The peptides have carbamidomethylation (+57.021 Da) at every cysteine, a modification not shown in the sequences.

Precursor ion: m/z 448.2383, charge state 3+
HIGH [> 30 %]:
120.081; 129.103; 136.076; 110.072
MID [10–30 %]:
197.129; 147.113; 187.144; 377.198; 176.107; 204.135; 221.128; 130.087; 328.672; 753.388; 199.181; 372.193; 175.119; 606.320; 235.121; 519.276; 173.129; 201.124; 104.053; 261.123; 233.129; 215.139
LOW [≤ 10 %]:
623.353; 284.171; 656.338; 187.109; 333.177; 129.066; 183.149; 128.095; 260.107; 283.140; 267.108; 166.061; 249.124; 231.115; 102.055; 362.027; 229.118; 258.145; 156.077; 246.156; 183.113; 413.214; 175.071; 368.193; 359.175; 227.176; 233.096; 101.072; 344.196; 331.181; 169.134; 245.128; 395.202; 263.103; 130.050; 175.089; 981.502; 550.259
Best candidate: FTIIDPHSVEGK
Probability: 99%
Mods: none
Calculated monoisotopic mass: 1341.6929 Da
Mass error: +0.2 ppm
Share of listed intensity explained: 62%
Cleavages seen: 8 of 11
Measured neutral mass: 1341.693 Da
Peak annotations: {"147.11": "y(1)", "204.14": "y(2)", "333.18": "y(3)", "519.28": "y(5)", "656.34": "y(6)", "328.67": "y(6)++", "753.39": "y(7)", "377.20": "y(7)++", "981.50": "y(9)", "249.12": "b(2)", "129.10": "y(1)-H2O", "130.09": "y(1)-NH3", "187.11": "y(2)-NH3", "368.19": "y(7)-H2O++", "231.12": "b(2)-H2O", "344.20": "b(3)-H2O", "221.13": "a(2)", "187.14": "internal TI-CO", "197.13": "internal TI-H2O", "199.18": "internal II-CO", "201.12": "internal ID-CO", "215.14": "internal TI", "227.18": "internal II", "229.12": "internal ID", "235.12": "internal PH", "550.26": "internal PHSVE", "102.06": "immonium E", "110.07": "immonium H", "120.08": "immonium F"}

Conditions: Organisms in this study: Caenorhabditis elegans and Homo sapiens. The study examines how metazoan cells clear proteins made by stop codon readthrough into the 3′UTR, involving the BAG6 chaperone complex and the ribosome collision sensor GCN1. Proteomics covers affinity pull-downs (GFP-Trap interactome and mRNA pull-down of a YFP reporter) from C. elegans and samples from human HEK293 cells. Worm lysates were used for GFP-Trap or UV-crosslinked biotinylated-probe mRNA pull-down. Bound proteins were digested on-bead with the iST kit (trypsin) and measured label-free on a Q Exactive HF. The proteins were cleaved with trypsin. The mass spectrometer used was Q Exactive HF, with HCD as the fragmentation method.